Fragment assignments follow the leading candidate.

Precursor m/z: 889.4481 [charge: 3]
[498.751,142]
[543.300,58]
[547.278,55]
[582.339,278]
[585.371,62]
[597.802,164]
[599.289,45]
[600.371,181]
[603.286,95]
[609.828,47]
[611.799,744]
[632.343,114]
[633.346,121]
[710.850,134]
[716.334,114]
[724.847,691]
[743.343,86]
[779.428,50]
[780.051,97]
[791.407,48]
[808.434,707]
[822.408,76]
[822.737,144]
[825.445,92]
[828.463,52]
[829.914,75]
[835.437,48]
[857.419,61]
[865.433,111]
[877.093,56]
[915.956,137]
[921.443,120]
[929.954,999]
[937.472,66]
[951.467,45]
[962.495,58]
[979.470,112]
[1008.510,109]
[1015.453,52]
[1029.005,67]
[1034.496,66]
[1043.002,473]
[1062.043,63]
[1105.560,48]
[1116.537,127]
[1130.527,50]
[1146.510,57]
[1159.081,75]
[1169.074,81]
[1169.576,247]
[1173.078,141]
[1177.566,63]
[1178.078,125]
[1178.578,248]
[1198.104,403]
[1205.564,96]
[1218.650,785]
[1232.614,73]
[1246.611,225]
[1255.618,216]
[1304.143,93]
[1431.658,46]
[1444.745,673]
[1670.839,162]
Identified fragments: 582.339 is y4; 808.434 is y6 +PE; 937.472 is y7 +E; 1008.510 is y8 +A; 1218.650 is y10 +PL; 609.828 is y10^2+; 1444.745 is y12 +PE; 1670.839 is y14 +PE; 962.495 is y16^2+ +PR; 1105.560 is y20^2+; 1198.104 is y23^2+ +GGA; 1255.618 is y24^2+ +D; 599.289 is b7; 743.343 is b9 +SG; 498.751 is b11^2+ +PR; 547.278 is b12^2+ +P; 611.799 is b13^2+ +E; 724.847 is b15^2+ +PE; 829.914 is b17^2+ +PL; 865.433 is b18^2+ +A; 929.954 is b19^2+ +E; 1043.002 is b21^2+ +PE; 1116.537 is b22^2+ +F; 1173.078 is b23^2+ +I; 1246.611 is b24^2+ +F; 791.407 is y6-NH3; 979.470 is b11-NH3; 1205.564 is b13-NH3; 603.286 is b13-NH3^2+; 1431.658 is b15-NH3; 716.334 is b15-NH3^2+; 921.443 is b19-NH3^2+; 1034.496 is b21-NH3^2+
Best candidate: RDGGAAASGPRPEPEPLAEPEFIFR, almost certain, 99%
Elemental formula: C118H180N34O37; Mass error: -0.9 ppm; Matched intensity: 73%; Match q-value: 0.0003; Protein: E3 ubiquitin-protein ligase RNF169 (Rnf169, E9Q7F2); Location: 135-159; Taxon: Mus musculus; Neutral mass: 2665.322 Da; Order not fixed by the main ion series: G3-A5, S8-G9, P10-R11, P14-E15, P16-L17, P20-E21

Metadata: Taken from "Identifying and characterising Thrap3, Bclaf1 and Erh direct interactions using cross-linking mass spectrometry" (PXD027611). Taxon: Mus musculus. Sample conditions: strain: mouse embryonic stem cells; material: nuclear extract; treatment: DSSO cross-linking; extract: anti-ARID1A immunoprecipitation, high-pH reversed-phase fractionated. The peptides come from proteins digested with trypsin. Fragmentation was carried out by CID, with Orbitrap Fusion Lumos as the instrument.